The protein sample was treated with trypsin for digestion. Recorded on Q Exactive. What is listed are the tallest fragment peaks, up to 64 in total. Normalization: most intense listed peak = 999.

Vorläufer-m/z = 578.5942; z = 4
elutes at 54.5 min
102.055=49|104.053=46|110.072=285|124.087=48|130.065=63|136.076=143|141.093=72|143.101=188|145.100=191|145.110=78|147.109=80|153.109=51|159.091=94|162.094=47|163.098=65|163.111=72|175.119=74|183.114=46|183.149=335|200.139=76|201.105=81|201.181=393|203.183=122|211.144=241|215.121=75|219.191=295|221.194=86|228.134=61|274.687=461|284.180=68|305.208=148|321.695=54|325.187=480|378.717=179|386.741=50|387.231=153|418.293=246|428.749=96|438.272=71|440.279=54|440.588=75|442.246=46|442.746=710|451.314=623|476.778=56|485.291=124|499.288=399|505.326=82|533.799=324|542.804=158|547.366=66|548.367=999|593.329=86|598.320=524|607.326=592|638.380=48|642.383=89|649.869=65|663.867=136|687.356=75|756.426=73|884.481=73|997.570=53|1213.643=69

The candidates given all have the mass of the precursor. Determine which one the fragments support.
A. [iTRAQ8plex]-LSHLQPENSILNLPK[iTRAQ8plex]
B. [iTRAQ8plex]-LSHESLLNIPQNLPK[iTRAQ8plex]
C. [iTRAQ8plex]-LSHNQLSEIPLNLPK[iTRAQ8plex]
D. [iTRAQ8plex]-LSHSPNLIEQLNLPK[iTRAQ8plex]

C ([iTRAQ8plex]-LSHNQLSEIPLNLPK[iTRAQ8plex]). Matched ions (b and y): 7 for A, 7 for B, 17 for C and 7 for D.

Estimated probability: 99%
Peak assignments: 102.055 (E immonium) | 110.072 (H immonium) | 183.149 (int(IP-CO)) | 200.139 (int(LN-CO)) | 211.144 (int(IP)) | 228.134 (int(LN)) | 274.687 (y2++) | 305.208 (cleaved tag) | 321.695 (b3++) | 325.187 (int(PLN)) | 378.717 (b4++) | 418.293 (b1) | 438.272 (int(IPLN)) | 442.746 (b5++) | 451.314 (y1) | 499.288 (b6++) | 505.326 (b2) | 533.799 (b7-H2O++) | 542.804 (b7++) | 548.367 (y2) | 598.320 (b8-H2O++) | 607.326 (b8++) | 642.383 (b3) | 663.867 (b9++) | 756.426 (b4) | 884.481 (b5) | 997.570 (b6) | 1213.643 (b8)